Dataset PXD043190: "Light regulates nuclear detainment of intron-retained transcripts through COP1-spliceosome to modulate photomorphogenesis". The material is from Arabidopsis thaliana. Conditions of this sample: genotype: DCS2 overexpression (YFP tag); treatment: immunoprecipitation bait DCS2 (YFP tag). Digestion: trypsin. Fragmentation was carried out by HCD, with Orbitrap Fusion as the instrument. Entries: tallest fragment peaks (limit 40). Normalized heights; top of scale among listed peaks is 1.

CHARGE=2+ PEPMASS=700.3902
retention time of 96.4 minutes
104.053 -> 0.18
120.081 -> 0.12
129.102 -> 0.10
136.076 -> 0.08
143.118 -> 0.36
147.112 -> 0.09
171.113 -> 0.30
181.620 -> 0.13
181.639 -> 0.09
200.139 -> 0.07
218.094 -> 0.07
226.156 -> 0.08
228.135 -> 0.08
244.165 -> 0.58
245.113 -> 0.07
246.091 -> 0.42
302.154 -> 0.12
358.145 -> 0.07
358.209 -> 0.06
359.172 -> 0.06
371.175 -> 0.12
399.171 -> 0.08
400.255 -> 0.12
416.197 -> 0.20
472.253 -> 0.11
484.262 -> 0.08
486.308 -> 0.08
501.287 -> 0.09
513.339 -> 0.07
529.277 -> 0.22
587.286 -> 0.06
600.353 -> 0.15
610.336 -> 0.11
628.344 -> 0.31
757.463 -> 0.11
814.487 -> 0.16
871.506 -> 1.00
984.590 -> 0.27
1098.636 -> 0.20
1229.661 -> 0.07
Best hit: AVMNIGGPFLGVPK
Certainty: firm
Lower-ranked matches: nothing close
Error: -2.5 ppm; Observed mass: 1398.766 Da
Annotation:
immonium M 104.053
immonium F 120.081
y1-H2O 129.102
a2 143.118
y1 147.112
b2 171.113
NI-CO internal 200.139
MN-CO internal 218.094
y2-H2O 226.156
NI internal 228.135
y2 244.165
MN internal 246.091
b3 302.154
MNI internal 359.172
b4-NH3 399.171
y4 400.255
b4 416.197
a5 501.287
y5 513.339
b5 529.277
y7 757.463
y8 814.487
y9 871.506
y10 984.590
y11 1098.636
y12 1229.661